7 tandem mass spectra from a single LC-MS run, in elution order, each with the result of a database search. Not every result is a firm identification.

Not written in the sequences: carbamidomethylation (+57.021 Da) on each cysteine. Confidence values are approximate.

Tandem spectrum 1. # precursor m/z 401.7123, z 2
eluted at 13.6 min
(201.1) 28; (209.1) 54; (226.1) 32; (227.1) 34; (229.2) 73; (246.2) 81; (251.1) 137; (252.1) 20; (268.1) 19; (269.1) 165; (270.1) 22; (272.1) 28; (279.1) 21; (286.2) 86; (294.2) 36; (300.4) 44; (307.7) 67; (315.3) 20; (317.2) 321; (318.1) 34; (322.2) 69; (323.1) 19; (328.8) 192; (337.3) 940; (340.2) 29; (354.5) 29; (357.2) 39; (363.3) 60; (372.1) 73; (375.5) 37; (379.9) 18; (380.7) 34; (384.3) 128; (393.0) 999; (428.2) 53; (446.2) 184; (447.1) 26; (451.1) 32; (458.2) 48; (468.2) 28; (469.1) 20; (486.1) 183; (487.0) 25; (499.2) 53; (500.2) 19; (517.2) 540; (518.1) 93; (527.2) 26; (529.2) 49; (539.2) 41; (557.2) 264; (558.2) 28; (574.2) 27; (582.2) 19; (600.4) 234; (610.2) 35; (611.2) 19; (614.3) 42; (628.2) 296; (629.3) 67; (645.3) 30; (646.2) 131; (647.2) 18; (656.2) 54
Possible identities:
1. ERAEAAR: fairly high, 95%
Calculated monoisotopic mass: 801.4093 Da | Error: +0.9 ppm | Organism: Bacillus subtilis
Ions assigned:
(201.1) 28 ?; (209.1) 54 ?; (226.1) 32 ?; (227.1) 34 ?; (229.2) 73 ?; (246.2) 81 y2; (251.1) 137 ?; (252.1) 20 ?; (268.1) 19 ?; (269.1) 165 b2-NH3; (270.1) 22 ?; (272.1) 28 ?; (279.1) 21 ?; (286.2) 86 b2; (294.2) 36 ?; (300.4) 44 ?; (307.7) 67 ?; (315.3) 20 ?; (317.2) 321 y3; (318.1) 34 ?; (322.2) 69 ?; (323.1) 19 ?; (328.8) 192 ?; (337.3) 940 y6++; (340.2) 29 b3-NH3; (354.5) 29 ?; (357.2) 39 b3; (363.3) 60 ?; (372.1) 73 ?; (375.5) 37 ?; (379.9) 18 ?; (380.7) 34 ?; (384.3) 128 ?; (393.0) 999 precursor-H2O++; (428.2) 53 y4-H2O; (446.2) 184 y4; (447.1) 26 y4 isotope; (451.1) 32 ?; (458.2) 48 ?; (468.2) 28 b4-H2O; (469.1) 20 ?; (486.1) 183 b4; (487.0) 25 b4 isotope; (499.2) 53 y5-H2O; (500.2) 19 ?; (517.2) 540 y5; (518.1) 93 y5 isotope; (527.2) 26 ?; (529.2) 49 ?; (539.2) 41 b5-H2O; (557.2) 264 b5; (558.2) 28 b5 isotope; (574.2) 27 ?; (582.2) 19 ?; (600.4) 234 ?; (610.2) 35 b6-H2O; (611.2) 19 ?; (614.3) 42 ?; (628.2) 296 b6; (629.3) 67 b6 isotope; (645.3) 30 ?; (646.2) 131 ?; (647.2) 18 ?; (656.2) 54 ?

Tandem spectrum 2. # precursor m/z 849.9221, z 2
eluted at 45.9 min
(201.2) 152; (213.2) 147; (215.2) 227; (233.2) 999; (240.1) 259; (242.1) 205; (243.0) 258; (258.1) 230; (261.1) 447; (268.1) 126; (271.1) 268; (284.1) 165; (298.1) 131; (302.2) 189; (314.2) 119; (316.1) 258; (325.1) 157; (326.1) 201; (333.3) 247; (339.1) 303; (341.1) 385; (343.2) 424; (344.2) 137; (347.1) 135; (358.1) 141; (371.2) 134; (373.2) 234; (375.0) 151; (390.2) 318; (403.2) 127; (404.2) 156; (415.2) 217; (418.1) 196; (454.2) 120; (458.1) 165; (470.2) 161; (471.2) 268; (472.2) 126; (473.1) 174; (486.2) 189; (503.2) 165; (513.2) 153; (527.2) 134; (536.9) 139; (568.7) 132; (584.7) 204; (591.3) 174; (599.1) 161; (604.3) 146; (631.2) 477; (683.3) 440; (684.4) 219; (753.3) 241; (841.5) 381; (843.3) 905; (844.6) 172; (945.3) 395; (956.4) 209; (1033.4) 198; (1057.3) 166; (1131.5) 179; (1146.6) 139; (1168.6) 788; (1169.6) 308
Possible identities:
1. AGAAFLPIDPDTPEER: medium, 75%
2. anything else: very low, 25%
Ions assigned:
(201.2) 152 ?; (213.2) 147 ?; (215.2) 227 ?; (233.2) 999 ?; (240.1) 259 ?; (242.1) 205 ?; (243.0) 258 a4; (258.1) 230 ?; (261.1) 447 ?; (268.1) 126 ?; (271.1) 268 b4; (284.1) 165 ?; (298.1) 131 ?; (302.2) 189 ?; (314.2) 119 ?; (316.1) 258 ?; (325.1) 157 ?; (326.1) 201 ?; (333.3) 247 ?; (339.1) 303 ?; (341.1) 385 ?; (343.2) 424 ?; (344.2) 137 ?; (347.1) 135 ?; (358.1) 141 ?; (371.2) 134 ?; (373.2) 234 ?; (375.0) 151 ?; (390.2) 318 a5; (403.2) 127 ?; (404.2) 156 ?; (415.2) 217 y3-H2O; (418.1) 196 b5; (454.2) 120 ?; (458.1) 165 ?; (470.2) 161 ?; (471.2) 268 ?; (472.2) 126 ?; (473.1) 174 ?; (486.2) 189 ?; (503.2) 165 ?; (513.2) 153 y4-NH3 or b6-H2O; (527.2) 134 ?; (536.9) 139 ?; (568.7) 132 ?; (584.7) 204 y10++; (591.3) 174 ?; (599.1) 161 ?; (604.3) 146 ?; (631.2) 477 y5; (683.3) 440 ?; (684.4) 219 ?; (753.3) 241 ?; (841.5) 381 ?; (843.3) 905 y7; (844.6) 172 ?; (945.3) 395 ?; (956.4) 209 ?; (1033.4) 198 ?; (1057.3) 166 ?; (1131.5) 179 ?; (1146.6) 139 ?; (1168.6) 788 y10; (1169.6) 308 ?

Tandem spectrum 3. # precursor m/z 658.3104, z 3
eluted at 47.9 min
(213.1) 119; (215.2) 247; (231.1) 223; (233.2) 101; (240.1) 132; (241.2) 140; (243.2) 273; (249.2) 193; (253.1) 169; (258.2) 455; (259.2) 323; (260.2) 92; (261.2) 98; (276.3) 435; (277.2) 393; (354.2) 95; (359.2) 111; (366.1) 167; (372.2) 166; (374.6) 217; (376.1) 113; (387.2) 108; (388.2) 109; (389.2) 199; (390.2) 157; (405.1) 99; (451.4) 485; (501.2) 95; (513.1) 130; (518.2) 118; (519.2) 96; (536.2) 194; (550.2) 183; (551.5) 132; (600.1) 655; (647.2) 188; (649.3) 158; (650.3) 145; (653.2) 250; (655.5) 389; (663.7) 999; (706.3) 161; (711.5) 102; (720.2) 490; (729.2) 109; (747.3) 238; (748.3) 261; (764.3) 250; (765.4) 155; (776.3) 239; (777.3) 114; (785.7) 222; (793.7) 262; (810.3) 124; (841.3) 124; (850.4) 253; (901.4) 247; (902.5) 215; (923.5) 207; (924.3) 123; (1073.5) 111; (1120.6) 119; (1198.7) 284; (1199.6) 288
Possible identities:
1. GDTNFINLSSM(ox)INVEM(ox)R: low, 60%
2. anything else: low, 40%
Ions assigned:
(213.1) 119 ?; (215.2) 247 ?; (231.1) 223 ?; (233.2) 101 ?; (240.1) 132 ?; (241.2) 140 ?; (243.2) 273 ?; (249.2) 193 ?; (253.1) 169 ?; (258.2) 455 ?; (259.2) 323 ?; (260.2) 92 ?; (261.2) 98 ?; (276.3) 435 ?; (277.2) 393 ?; (354.2) 95 ?; (359.2) 111 ?; (366.1) 167 ?; (372.2) 166 ?; (374.6) 217 ?; (376.1) 113 ?; (387.2) 108 ?; (388.2) 109 b4; (389.2) 199 y6++; (390.2) 157 ?; (405.1) 99 ?; (451.4) 485 y3; (501.2) 95 ?; (513.1) 130 ?; (518.2) 118 b5-NH3; (519.2) 96 ?; (536.2) 194 ?; (550.2) 183 y4 or y9++; (551.5) 132 ?; (600.1) 655 ?; (647.2) 188 ?; (649.3) 158 ?; (650.3) 145 ?; (653.2) 250 ?; (655.5) 389 b12++; (663.7) 999 y11++; (706.3) 161 ?; (711.5) 102 ?; (720.2) 490 y12++; (729.2) 109 ?; (747.3) 238 ?; (748.3) 261 ?; (764.3) 250 ?; (765.4) 155 ?; (776.3) 239 ?; (777.3) 114 ?; (785.7) 222 ?; (793.7) 262 y13++; (810.3) 124 ?; (841.3) 124 ?; (850.4) 253 y14++; (901.4) 247 y15++; (902.5) 215 ?; (923.5) 207 ?; (924.3) 123 ?; (1073.5) 111 ?; (1120.6) 119 ?; (1198.7) 284 ?; (1199.6) 288 ?

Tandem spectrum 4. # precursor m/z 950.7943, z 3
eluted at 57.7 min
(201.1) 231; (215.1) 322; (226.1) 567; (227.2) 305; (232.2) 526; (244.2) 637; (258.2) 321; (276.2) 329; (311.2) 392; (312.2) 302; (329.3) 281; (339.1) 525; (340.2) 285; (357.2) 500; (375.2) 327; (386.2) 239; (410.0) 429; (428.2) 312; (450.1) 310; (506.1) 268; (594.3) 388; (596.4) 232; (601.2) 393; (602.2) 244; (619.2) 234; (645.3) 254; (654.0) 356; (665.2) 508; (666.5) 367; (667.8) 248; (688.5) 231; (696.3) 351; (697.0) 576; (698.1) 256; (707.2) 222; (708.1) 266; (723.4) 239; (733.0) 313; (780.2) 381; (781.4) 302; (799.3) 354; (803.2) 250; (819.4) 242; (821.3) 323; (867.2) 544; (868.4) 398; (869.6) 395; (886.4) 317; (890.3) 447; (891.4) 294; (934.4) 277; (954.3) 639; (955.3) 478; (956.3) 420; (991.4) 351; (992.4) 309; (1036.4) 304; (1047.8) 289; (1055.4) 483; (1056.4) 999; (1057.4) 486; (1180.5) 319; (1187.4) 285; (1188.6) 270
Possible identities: unidentified

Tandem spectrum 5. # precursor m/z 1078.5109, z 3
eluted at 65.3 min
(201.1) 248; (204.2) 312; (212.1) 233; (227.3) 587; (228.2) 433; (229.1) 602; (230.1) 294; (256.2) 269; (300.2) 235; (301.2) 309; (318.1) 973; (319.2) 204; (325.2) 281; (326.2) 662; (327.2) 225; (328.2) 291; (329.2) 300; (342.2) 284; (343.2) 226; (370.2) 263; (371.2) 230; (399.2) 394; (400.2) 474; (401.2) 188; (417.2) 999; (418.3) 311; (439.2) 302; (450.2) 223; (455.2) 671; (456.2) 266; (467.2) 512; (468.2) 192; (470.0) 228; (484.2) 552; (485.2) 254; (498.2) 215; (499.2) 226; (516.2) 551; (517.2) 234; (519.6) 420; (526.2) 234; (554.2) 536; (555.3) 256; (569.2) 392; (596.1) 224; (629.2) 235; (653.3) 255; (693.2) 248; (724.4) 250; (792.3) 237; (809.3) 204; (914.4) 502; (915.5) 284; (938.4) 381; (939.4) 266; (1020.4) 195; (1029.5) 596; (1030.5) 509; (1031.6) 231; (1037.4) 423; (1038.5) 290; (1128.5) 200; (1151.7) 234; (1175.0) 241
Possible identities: no confident match

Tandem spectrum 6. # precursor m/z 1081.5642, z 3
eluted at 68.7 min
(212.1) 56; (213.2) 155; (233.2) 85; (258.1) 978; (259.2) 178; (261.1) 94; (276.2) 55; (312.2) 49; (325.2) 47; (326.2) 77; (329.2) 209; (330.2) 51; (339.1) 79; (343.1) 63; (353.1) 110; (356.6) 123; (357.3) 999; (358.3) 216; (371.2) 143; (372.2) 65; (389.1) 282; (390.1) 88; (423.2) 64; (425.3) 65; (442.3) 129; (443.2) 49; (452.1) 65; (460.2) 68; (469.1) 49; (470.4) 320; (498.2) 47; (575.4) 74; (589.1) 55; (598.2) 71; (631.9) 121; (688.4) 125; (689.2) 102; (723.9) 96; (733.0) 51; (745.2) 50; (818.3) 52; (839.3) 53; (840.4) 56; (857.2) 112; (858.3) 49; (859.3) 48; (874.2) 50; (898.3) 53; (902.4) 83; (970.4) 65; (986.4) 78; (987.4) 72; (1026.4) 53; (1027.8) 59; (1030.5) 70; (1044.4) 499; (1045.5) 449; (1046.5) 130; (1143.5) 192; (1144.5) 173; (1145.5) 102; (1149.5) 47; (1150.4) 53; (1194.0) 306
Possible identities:
1. SAVVIPYQPNGTVEYLIAAIVPEEHEFEK: fairly high, 90%
Calculated monoisotopic mass: 3241.6547 Da | Error: +5.0 ppm | Organism: Bacillus subtilis
Ions assigned:
(212.1) 56 y3++; (213.2) 155 ?; (233.2) 85 ?; (258.1) 978 b3; (259.2) 178 ?; (261.1) 94 ?; (276.2) 55 y2; (312.2) 49 ?; (325.2) 47 ?; (326.2) 77 ?; (329.2) 209 a4; (330.2) 51 ?; (339.1) 79 b4-H2O; (343.1) 63 ?; (353.1) 110 ?; (356.6) 123 ?; (357.3) 999 b4; (358.3) 216 b4 isotope; (371.2) 143 ?; (372.2) 65 ?; (389.1) 282 ?; (390.1) 88 ?; (423.2) 64 y3; (425.3) 65 ?; (442.3) 129 a5; (443.2) 49 ?; (452.1) 65 ?; (460.2) 68 ?; (469.1) 49 ?; (470.4) 320 b5; (498.2) 47 ?; (575.4) 74 ?; (589.1) 55 ?; (598.2) 71 ?; (631.9) 121 ?; (688.4) 125 ?; (689.2) 102 ?; (723.9) 96 ?; (733.0) 51 ?; (745.2) 50 ?; (818.3) 52 y6; (839.3) 53 ?; (840.4) 56 b8-H2O; (857.2) 112 ?; (858.3) 49 ?; (859.3) 48 ?; (874.2) 50 ?; (898.3) 53 ?; (902.4) 83 ?; (970.4) 65 ?; (986.4) 78 ?; (987.4) 72 ?; (1026.4) 53 y8-H2O; (1027.8) 59 ?; (1030.5) 70 ?; (1044.4) 499 y8; (1045.5) 449 ?; (1046.5) 130 ?; (1143.5) 192 y9; (1144.5) 173 ?; (1145.5) 102 ?; (1149.5) 47 ?; (1150.4) 53 ?; (1194.0) 306 ?

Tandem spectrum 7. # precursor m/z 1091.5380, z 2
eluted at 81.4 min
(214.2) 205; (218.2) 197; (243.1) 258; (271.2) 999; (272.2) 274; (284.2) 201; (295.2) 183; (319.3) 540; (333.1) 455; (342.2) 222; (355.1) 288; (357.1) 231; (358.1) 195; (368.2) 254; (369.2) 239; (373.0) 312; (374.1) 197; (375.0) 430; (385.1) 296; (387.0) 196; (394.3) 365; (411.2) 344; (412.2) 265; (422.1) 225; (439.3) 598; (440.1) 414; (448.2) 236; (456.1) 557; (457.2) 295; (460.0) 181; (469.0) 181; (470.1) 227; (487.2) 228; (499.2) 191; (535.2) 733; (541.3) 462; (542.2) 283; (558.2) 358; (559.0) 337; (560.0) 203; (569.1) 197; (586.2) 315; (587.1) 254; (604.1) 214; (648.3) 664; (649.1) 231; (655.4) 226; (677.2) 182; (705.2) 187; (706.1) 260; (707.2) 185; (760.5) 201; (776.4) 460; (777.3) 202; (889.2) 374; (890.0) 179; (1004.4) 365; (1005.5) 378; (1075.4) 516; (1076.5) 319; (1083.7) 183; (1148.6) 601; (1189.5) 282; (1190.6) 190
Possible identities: unassigned

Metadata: Species sampled: Bacillus subtilis subsp. subtilis NCIB 3610 = ATCC 6051 = DSM 10. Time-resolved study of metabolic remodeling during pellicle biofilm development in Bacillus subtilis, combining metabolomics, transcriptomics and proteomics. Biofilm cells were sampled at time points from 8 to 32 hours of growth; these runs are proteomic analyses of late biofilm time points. Recorded for this sample: strain: NCIB 3610; material: pellicle biofilm cells; time: 28 h. The enzyme used for digestion was trypsin. Ion dissociation was performed by HCD. The fragment scans are low resolution (about ±0.5 m/z).